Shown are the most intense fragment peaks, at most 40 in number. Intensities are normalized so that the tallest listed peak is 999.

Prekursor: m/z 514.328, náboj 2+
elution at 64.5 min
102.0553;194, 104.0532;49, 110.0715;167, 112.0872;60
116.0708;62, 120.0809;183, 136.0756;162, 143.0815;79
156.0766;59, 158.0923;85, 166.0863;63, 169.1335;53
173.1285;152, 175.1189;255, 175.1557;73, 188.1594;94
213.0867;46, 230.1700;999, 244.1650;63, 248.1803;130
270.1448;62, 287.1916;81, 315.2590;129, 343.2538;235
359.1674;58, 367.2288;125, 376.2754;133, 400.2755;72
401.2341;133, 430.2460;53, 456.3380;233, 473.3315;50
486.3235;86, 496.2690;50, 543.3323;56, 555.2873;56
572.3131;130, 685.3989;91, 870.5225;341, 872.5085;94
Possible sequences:
  (+229.16)-IIPVNSR [fairly high]
Formula: C43[13C]4H83N12[15N]O12
Share of listed intensity explained: 44%
Precursor neutral mass: 1026.641 Da
Labelled peaks:
* 175.1189 = y1 +R
* 572.3131 = y5
* 685.3989 = y6 +I
* 343.2538 = b1 +(+229.16)-I
* 456.3380 = b2 +I
* 158.0923 = y1-NH3
* 359.1674 = y3-NH3
* 555.2873 = y5-NH3
* 315.2590 = a1
* 112.0872 = Imm-R-NH3
* 230.1700 = whole tag

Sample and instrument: This sample is of Equus caballus origin. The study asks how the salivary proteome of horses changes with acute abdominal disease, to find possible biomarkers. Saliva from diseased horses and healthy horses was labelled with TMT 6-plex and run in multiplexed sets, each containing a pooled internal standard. Experimental condition: material: saliva; mixed conditions: acute abdominal disease and healthy horses with pooled internal standard. Proteins were subjected to digestion with trypsin. These spectra were measured on Q Exactive Plus.